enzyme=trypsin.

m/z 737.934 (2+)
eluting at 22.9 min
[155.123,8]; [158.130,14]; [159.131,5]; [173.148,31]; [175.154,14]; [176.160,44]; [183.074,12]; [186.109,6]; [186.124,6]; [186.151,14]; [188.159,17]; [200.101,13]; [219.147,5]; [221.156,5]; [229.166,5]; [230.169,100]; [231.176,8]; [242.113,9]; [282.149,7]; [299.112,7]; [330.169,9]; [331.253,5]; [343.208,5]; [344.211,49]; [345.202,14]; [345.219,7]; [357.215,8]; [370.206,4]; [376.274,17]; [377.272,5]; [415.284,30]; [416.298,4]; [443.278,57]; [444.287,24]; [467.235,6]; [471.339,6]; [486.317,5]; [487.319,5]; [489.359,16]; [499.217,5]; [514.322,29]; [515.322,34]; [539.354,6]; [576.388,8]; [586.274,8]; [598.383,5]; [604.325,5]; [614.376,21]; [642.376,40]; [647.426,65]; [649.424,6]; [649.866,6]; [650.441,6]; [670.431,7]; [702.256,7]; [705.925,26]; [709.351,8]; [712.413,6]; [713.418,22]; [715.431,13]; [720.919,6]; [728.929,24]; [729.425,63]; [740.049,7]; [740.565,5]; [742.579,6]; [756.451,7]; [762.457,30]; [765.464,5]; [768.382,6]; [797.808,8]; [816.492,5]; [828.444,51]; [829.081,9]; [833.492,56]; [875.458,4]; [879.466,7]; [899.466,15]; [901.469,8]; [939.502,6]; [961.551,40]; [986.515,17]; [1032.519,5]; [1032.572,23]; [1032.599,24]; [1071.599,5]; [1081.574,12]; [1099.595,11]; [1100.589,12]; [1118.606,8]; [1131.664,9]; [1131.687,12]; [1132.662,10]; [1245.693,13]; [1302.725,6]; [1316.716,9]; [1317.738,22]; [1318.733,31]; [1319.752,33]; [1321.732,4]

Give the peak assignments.
376.27 -> y1, 489.36 -> y2, 576.39 -> y3, 647.43 -> y4, 762.46 -> y5, 833.49 -> y6, 961.55 -> y7, 1032.60 -> y8, 1131.66 -> y9, 344.21 -> b1, 443.28 -> b2, 514.32 -> b3, 642.38 -> b4, 713.42 -> b5, 828.44 -> b6, 899.47 -> b7, 986.52 -> b8, 1099.60 -> b9, 1081.57 -> b9-H2O, 415.28 -> a2, 486.32 -> a3, 1071.60 -> a9, 728.93 -> p-H2O++, 729.43 -> p-NH3++, 200.10 -> int. AQ, 370.21 -> int. VAQA, 230.17 -> intact tag, 1100.59 -> b9 iso1, 1132.66 -> y9 iso1

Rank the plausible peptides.
(tmt)-NVAQADASIK(tmt)
Certainty: secure

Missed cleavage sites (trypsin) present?
No missed cleavages.